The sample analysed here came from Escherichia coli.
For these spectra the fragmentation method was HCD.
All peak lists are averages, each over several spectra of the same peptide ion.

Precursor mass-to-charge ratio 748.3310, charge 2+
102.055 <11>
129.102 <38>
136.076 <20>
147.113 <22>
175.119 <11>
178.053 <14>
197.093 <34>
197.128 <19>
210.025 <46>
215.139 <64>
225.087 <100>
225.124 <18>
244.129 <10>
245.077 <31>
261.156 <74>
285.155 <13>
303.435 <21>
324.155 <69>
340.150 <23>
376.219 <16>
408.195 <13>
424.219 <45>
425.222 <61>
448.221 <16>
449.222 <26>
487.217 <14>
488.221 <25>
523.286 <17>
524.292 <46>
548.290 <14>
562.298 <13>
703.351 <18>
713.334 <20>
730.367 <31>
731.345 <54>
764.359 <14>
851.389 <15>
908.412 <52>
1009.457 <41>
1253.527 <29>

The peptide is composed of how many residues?
13 amino acid residues.

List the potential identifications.
1. EIDETGSSDWTQK (confidence 99%)

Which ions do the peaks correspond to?
215.139: a2
908.412: y8
1009.457: y9
129.102: y1-H2O
1253.527: y11
340.150: b3-H2O
147.113: y1
225.124: b2-H2O
376.219: y3
851.389: y7
764.359: y6
562.298: y4
102.055: a1

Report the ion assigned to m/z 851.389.
m/z 851.389 is y7: the last 7 residues (SSDWTQK), charge 1+.